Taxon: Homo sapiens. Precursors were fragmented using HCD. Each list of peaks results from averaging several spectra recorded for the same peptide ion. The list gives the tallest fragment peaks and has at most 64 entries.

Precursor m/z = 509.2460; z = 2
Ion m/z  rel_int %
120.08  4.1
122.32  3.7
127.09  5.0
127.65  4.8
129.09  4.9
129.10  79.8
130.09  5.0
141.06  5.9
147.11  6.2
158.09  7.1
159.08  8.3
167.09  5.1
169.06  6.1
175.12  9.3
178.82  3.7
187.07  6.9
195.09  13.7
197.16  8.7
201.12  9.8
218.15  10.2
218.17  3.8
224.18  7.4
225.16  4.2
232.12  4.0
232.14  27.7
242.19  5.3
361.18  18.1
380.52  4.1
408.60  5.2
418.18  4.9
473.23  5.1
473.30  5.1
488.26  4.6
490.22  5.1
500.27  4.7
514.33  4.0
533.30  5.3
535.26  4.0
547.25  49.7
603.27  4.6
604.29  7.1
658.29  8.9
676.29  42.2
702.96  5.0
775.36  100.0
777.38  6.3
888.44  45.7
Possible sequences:
1. ELVEGEEGR (very high)
Formula: C41H68N12O18
Theoretical neutral mass: 1016.4775 Da
Intensity explained: 54%
Bond coverage: 8 of 8
Taxon: Homo sapiens
Order not fixed by the main ion series: none
Identified fragments:
  775.36 y7
  547.25 y5
  888.44 y8
  676.29 y6
  232.14 y2
  361.18 y3
  175.12 y1
  159.08 internal EG-CO
  158.09 y1-NH3
  187.07 internal EG
  169.06 internal EG-H2O
  490.22 y4